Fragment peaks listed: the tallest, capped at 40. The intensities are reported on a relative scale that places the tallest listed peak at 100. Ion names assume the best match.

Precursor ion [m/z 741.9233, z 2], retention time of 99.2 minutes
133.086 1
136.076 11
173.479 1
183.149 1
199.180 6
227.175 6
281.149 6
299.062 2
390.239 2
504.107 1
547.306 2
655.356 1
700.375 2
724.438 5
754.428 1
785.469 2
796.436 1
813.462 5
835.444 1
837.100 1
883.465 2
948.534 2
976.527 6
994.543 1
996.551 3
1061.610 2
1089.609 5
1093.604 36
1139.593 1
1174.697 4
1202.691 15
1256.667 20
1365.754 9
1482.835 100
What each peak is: y2 +YV = 281.149, y6 = 754.428, y7 +E = 883.465, y8 +L = 996.551, y9 +P = 1093.604, y9(2+) = 547.306, y10 +Y = 1256.667, b2 +LL = 227.175, b3 +Y = 390.239, b9 = 1089.609, b10 +I = 1202.691, b11 +Y = 1365.754, a2 = 199.180, a9 = 1061.610, a10 = 1174.697, precursor = 1482.835, int(PLERGF) = 700.375, imm(Y) = 136.076
Proposed peptide: LLYPLERGFIYV
Confidence: 0.99
Could also be: nothing close
Error: +2.6 ppm
Intensity explained: 87%
Bond coverage: 8 of 11
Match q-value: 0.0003

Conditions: This one is from Homo sapiens. Sample preparation did not include digestion with a protease. Data acquired on Orbitrap Fusion.